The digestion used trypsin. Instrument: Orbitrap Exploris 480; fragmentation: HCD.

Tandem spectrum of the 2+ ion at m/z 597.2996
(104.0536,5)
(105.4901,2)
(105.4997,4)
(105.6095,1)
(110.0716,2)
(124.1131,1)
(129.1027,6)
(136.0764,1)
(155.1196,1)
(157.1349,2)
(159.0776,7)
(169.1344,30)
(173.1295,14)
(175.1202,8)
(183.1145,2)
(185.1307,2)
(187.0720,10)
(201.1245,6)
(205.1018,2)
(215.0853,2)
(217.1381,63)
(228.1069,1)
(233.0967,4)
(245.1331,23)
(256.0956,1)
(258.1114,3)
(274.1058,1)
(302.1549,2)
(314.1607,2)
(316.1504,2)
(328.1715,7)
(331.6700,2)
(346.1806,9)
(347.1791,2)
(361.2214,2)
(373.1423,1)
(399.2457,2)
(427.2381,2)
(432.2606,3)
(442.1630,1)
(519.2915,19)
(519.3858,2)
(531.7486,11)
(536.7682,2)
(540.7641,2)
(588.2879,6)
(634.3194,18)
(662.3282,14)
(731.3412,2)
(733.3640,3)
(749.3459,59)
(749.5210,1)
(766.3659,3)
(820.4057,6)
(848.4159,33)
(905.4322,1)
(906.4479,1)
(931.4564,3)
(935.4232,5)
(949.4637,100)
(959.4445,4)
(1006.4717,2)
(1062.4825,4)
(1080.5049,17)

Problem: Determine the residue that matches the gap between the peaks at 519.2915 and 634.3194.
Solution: The spacing comes out at 115.0279. That corresponds to aspartate (D), residue mass 115.0269.

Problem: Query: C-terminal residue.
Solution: Arginine, R.

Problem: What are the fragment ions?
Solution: immonium M at 104.0536 | SA internal at 159.0776 | TV-CO internal at 173.1295 | y1 at 175.1202 | TV-H2O internal at 183.1145 | TV internal at 201.1245 | MT-CO internal at 205.1018 | MT-H2O internal at 215.0853 | a2 at 217.1381 | MT internal at 233.0967 | b2 at 245.1331 | DSA-H2O internal at 256.0956 | DSA internal at 274.1058 | TVD internal at 316.1504 | b3-H2O at 328.1715 | b3 at 346.1806 | y3 at 361.2214 | b4-H2O at 427.2381 | y4 at 432.2606 | y5 at 519.2915 | y10-H2O^2+ at 531.7486 | precursor-H2O^2+ at 588.2879 | y6 at 634.3194 | y7-H2O at 731.3412 | y7 at 749.3459 | y8 at 848.4159 | y9-H2O at 931.4564 | y9 at 949.4637 | y10 at 1080.5049

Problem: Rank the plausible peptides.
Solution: IMTVDDSASVR
Conf.: 0.99
Probable co-eluting peptide: DAADSAPAFGDR (2+), giving b2 at 187.0720 | b3 at 258.1114 | y6 at 662.3282 | y7 at 733.3640 | y9 at 935.4232